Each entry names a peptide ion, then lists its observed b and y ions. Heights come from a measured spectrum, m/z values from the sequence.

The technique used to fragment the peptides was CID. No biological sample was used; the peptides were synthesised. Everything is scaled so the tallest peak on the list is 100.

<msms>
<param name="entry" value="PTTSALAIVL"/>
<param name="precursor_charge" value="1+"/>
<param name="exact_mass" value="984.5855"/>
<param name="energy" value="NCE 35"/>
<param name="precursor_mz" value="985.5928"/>
<moz>458.225 571.309 642.346 755.430 854.498</moz>
<intensity>3 8 38 85 100</intensity>
<annotation>"b5+" "b6+" "b7+" "b8+" "b9+"</annotation>
</msms>

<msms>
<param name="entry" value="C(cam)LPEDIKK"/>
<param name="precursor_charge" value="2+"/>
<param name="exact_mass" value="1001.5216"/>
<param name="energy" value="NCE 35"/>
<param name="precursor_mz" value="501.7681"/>
<moz>274.122 275.208 365.211 371.175 388.292 615.244 632.361 728.328 729.414 856.423</moz>
<intensity>20 3 3 3 6 3 1 3 100 3</intensity>
<annotation>"b2+" "y2+" "y6++" "b3+" "y3+" "b5+" "y5+" "b6+" "y6+" "b7+"</annotation>
</msms>

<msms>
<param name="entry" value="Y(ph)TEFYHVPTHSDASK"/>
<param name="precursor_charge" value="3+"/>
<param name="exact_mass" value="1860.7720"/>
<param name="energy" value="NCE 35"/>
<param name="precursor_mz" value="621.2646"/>
<moz>234.145 254.124 305.182 322.654 345.085 373.177 420.209 421.704 461.163 471.238 474.127 507.241 510.697 539.767 559.223 609.747 644.300 678.276 694.833 721.792 745.348 759.355 779.306 784.259 809.878 814.825 842.400 858.341 921.318 941.469 1020.386 1078.528 1218.487</moz>
<intensity>4 3 18 13 37 7 13 47 8 22 29 28 8 64 29 100 13 17 64 7 9 75 42 12 27 16 71 20 13 20 27 3 2</intensity>
<annotation>"y2+" "y5++" "y3+" "y6++" "b2+" "y7++" "y4+" "y8++" "b6++" "y9++" "b3+" "y5+" "b7++" "y10++" "b8++" "b9++" "y6+" "b10++" "y12++" "b11++" "y7+" "y13++" "b12++" "b5+" "y14++" "b13++" "y8+" "b14++" "b6+" "y9+" "b7+" "y10+" "b9+"</annotation>
</msms>

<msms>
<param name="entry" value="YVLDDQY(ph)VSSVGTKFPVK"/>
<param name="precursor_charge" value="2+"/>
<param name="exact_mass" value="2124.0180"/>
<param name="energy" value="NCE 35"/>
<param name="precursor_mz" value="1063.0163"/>
<moz>343.234 376.223 490.302 491.250 574.837 606.277 618.397 696.352 719.445 734.336 760.381 776.466 817.895 875.535 891.903 931.950 940.429 962.567 977.365 981.485 989.964 1049.599 1076.434 1148.667 1163.466 1250.498 1349.566 1391.697 1406.588 1507.635 1519.756 1634.783 1635.730 1749.809 1782.799 1862.894 1978.920</moz>
<intensity>23 4 36 6 1 5 11 2 8 8 11 100 54 52 6 65 5 35 23 13 7 50 7 29 9 5 13 20 1 3 8 11 10 4 12 2 4</intensity>
<annotation>"y3+" "b3+" "y4+" "b4+" "y11++" "b5+" "y5+" "y12++" "y6+" "b6+" "y13++" "y7+" "y14++" "y8+" "b15++" "y16++" "b16++" "y9+" "b7+" "y17++" "b17++" "y10+" "b8+" "y11+" "b9+" "b10+" "b11+" "y12+" "b12+" "b13+" "y13+" "y14+" "b14+" "y15+" "b15+" "y16+" "b17+"</annotation>
</msms>

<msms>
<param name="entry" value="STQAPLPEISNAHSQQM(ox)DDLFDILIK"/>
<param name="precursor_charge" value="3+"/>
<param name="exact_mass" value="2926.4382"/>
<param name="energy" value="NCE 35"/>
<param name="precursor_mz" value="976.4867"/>
<moz>388.183 486.365 598.320 859.925 937.499 952.465 995.981 1052.523 1091.598 1165.570 1222.112 1238.634 1270.639 1306.157 1370.187</moz>
<intensity>5 1 2 1 1 2 3 3 5 33 4 3 100 16 1</intensity>
<annotation>"b4+" "y4+" "b6+" "y14++" "b9+" "y16++" "y17++" "y18++" "y9+" "y20++" "y21++" "y10+" "y22++" "y23++" "y24++"</annotation>
</msms>

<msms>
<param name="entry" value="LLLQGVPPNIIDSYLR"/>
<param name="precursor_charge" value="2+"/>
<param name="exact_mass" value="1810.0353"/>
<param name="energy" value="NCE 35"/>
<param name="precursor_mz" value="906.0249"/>
<moz>468.318 497.272 538.298 594.325 624.408 653.325 736.399 766.409 792.941 1090.589 1187.642 1286.710 1343.732</moz>
<intensity>3 2 1 3 21 2 1 1 4 1 100 2 4</intensity>
<annotation>"b4+" "y8++" "y4+" "y10++" "b6+" "y5+" "y13++" "y6+" "y14++" "y9+" "y10+" "y11+" "y12+"</annotation>
</msms>

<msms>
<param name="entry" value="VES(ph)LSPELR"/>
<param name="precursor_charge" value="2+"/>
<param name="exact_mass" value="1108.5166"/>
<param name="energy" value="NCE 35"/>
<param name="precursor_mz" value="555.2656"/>
<moz>175.119 229.118 288.203 396.117 417.246 441.210 505.731 509.201 514.298 596.233 601.330 714.414 822.328 881.413 935.412 1010.455</moz>
<intensity>4 25 17 9 4 2 38 2 100 13 73 14 3 41 2 1</intensity>
<annotation>"y1+" "b2+" "y2+" "b3+" "y3+" "y7++" "y8++" "b4+" "y4+" "b5+" "y5+" "y6+" "b7+" "y7+" "b8+" "y8+"</annotation>
</msms>

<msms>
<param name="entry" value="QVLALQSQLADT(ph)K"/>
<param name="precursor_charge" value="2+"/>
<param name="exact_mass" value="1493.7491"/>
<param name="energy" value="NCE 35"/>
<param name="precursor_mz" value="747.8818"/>
<moz>228.134 328.127 341.218 412.255 421.686 443.154 485.716 514.191 525.340 542.258 577.776 627.275 634.318 653.398 683.853 740.430 755.333 842.366 868.489 970.424 981.573 1052.610 1083.508 1154.545 1167.637 1267.629 1348.651</moz>
<intensity>5 8 12 10 1 10 4 25 13 29 11 21 20 100 23 4 2 44 6 10 5 8 31 12 4 19 3</intensity>
<annotation>"b2+" "y2+" "b3+" "b4+" "y7++" "y3+" "y8++" "y4+" "b5+" "y9++" "y10++" "y5+" "y11++" "b6+" "y12++" "b7+" "y6+" "y7+" "b8+" "y8+" "b9+" "b10+" "y9+" "y10+" "b11+" "y11+" "b12+"</annotation>
</msms>